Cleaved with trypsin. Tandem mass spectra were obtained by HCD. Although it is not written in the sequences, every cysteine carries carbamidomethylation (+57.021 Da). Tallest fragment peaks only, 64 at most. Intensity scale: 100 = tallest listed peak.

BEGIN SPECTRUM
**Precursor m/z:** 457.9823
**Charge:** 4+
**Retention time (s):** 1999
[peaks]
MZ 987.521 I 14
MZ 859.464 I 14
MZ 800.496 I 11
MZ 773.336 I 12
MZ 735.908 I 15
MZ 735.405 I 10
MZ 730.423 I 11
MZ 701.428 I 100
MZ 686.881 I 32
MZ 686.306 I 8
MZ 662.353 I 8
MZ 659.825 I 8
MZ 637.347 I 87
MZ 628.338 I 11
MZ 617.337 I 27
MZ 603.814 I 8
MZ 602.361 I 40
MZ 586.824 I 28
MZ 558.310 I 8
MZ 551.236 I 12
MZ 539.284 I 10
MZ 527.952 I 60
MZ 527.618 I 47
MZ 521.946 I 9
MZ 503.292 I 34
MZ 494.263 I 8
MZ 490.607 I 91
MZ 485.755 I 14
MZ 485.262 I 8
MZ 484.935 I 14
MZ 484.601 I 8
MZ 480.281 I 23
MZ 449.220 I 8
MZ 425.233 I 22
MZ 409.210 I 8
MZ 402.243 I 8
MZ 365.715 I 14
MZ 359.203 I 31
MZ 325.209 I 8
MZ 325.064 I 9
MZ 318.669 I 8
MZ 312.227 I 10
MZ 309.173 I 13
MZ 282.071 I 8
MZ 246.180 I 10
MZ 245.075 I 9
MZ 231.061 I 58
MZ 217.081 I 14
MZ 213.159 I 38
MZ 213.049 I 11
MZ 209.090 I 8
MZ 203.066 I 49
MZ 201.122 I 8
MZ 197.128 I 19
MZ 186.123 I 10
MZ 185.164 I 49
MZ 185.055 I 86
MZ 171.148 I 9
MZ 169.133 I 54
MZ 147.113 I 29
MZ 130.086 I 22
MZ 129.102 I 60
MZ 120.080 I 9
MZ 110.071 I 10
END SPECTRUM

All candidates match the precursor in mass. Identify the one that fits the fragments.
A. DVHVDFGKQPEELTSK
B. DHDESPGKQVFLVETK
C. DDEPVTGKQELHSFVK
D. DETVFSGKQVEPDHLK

Option C. Ion types: b and y; matched: 1 for A, 1 for B, 19 for C and 2 for D.

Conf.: 99%
Annotated peaks: 147.113 y1, 246.180 y2, 197.128 y3^2, 480.281 y4, 617.337 y5, 309.173 y5^2, 730.423 y6, 365.715 y6^2, 859.464 y7, 987.521 y8, 494.263 y8^2, 558.310 y9^2, 586.824 y10^2, 637.347 y11^2, 425.233 y11^3, 686.881 y12^2, 735.405 y13^2, 490.607 y13^3, 231.061 b2, 129.102 y1-H2O, 130.086 y1-NH3, 485.262 y8-H2O^2, 485.755 y8-NH3^2, 628.338 y11-H2O^2, 213.049 b2-H2O, 203.066 a2, 186.123 GK internal, 201.122 VT internal, 217.081 DE-CO internal, 245.075 DE internal, 110.071 H immonium, 120.080 F immonium, 735.908 y13^2 iso1